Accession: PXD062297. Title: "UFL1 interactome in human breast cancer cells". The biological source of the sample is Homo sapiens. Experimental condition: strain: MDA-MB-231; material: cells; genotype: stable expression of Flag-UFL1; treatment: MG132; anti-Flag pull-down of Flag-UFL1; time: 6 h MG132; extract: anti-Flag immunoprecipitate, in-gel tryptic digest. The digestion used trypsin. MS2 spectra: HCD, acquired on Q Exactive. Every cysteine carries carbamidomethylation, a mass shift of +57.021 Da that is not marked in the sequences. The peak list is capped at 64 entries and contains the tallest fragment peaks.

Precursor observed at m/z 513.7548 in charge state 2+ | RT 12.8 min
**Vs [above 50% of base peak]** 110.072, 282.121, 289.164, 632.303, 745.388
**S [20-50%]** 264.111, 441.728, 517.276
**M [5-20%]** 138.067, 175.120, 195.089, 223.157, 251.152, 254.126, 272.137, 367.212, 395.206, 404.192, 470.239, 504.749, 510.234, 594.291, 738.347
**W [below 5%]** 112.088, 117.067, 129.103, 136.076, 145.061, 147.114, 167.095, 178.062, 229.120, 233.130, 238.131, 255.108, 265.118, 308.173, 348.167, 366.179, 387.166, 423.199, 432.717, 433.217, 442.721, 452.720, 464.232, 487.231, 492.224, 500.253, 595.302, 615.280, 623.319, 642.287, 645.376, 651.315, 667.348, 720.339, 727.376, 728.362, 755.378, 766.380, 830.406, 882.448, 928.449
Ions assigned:
m/z 175.12: y1 +R
m/z 289.16: y2 +N
m/z 404.19: y3 +D
m/z 517.28: y4 +L
m/z 632.30: y5 +D
m/z 745.39: y6 +I
m/z 882.45: y7 +H
m/z 441.73: y7^2
m/z 470.24: y8^2 +G
m/z 145.06: b2 +SG
m/z 282.12: b3 +H
m/z 395.21: b4 +I
m/z 510.23: b5 +D
m/z 623.32: b6 +L
m/z 738.35: b7 +D
m/z 272.14: y2-NH3
m/z 387.17: y3-NH3
m/z 500.25: y4-NH3
m/z 615.28: y5-NH3
m/z 727.38: y6-H2O
m/z 728.36: y6-NH3
m/z 433.22: y7-NH3^2
m/z 264.11: b3-H2O
m/z 492.22: b5-H2O
m/z 720.34: b7-H2O
m/z 117.07: a2
m/z 254.13: a3
m/z 367.21: a4
m/z 504.75: prec-H2O^2
m/z 167.10: internal-GH-CO
m/z 195.09: internal-GH
m/z 223.16: internal-HI-CO
m/z 229.12: internal-ID
m/z 251.15: internal-HI
m/z 308.17: internal-GHI
m/z 366.18: internal-HID
m/z 423.20: internal-GHID
m/z 110.07: H immonium
m/z 112.09: R-NH3 immonium
Possible sequences:
  SGHIDLDNR: 99%
Chemical formula: C41H67N15O16
Precursor mass error: +5.9 ppm
Cleavages seen: 8 of 8
Neutral mass: 1025.495 Da
Termini: one end was not made by the enzyme